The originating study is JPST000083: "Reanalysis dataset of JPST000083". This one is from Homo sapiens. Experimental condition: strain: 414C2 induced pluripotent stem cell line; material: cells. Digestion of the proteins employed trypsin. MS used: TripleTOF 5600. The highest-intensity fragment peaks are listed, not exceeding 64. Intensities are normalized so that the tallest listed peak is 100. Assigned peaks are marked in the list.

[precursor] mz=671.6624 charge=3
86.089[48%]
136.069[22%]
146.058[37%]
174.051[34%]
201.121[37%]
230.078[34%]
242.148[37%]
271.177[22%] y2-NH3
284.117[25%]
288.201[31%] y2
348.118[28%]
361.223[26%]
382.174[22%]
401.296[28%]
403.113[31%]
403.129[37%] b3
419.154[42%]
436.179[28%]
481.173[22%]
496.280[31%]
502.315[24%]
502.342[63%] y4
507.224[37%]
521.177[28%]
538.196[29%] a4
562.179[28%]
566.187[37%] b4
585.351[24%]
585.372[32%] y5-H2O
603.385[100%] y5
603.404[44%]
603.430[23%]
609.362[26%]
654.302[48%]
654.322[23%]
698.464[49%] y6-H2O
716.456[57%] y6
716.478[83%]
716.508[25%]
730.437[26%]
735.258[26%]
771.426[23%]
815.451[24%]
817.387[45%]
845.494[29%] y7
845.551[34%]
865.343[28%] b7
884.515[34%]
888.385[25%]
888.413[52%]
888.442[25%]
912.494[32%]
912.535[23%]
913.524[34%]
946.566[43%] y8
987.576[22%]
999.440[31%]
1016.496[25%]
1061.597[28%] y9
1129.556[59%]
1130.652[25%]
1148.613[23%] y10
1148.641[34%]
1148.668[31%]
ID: (ac)-MDNYADLSDTELTTLLR
Match confidence: very high
Next best: none in contention
Formula: C85H137N21O33S | Precursor mass error: +12.2 ppm | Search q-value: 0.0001 | Protein match: Emerin (EMD, P50402) | Protein positions: 1-17 | Taxon: Homo sapiens | Stretches of unproven order: M1-N3, A5-L7, T14-L15, L16-R17